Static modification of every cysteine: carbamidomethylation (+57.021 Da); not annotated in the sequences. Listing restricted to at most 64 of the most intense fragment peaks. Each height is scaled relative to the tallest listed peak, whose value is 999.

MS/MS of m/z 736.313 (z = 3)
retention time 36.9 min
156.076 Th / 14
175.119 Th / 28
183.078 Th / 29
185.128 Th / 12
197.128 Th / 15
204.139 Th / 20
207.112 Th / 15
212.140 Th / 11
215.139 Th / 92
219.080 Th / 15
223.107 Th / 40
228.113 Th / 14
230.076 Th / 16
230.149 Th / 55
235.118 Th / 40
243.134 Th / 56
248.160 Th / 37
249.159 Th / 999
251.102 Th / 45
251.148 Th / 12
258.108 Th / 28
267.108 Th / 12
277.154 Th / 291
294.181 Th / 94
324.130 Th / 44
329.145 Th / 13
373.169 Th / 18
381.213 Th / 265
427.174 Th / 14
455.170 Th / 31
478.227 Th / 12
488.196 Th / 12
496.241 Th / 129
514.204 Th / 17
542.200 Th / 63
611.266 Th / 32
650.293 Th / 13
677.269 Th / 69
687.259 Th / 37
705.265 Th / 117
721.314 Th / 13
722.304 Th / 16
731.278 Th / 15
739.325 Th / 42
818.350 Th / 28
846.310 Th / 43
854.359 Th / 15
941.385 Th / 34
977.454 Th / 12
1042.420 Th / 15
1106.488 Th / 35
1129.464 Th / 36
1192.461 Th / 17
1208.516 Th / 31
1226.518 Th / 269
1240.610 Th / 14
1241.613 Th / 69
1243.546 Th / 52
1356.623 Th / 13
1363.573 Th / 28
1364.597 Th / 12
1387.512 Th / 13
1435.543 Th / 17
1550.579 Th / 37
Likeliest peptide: YLYSMGEHPSTSDQDN(deam)SFK (confidence 99%)
Theoretical neutral mass: 2205.9161 Da
Measured neutral mass: 2205.917 Da
Peak identities: y2 (294.181); y3 (381.213); y4 (496.241); y5 (611.266); y6 (739.325); y7 (854.359); y8 (941.385); y10 (1129.464); y11 (1226.518); y12 (1363.573); b2 (277.154); y4-H2O (478.227); y6-H2O (721.314); y6-NH3 (722.304); y11-H2O (1208.516); a2 (249.159); internal SM (219.080); internal YS-CO (223.107); internal HP (235.118); internal YS (251.102); internal EH (267.108); internal GEH (324.130); internal PSTS (373.169); internal MGEH (455.170); internal PSTSD (488.196)

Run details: organism=Escherichia coli. The study compares the proteome and transcriptome of Escherichia coli grown at 37°C and at febrile 42°C to explain why motility drops at high temperature. Proteomes were measured by data-independent acquisition, with a project-specific spectral library built from a pooled peptide sample split into high-pH fractions. Experimental condition: run type: fraction series; material: cells; pool: peptides of all growth temperatures (37°C and 42°C); extract: high pH reversed-phase peptide fraction. Enzyme used for proteolysis: trypsin. Run on Q Exactive.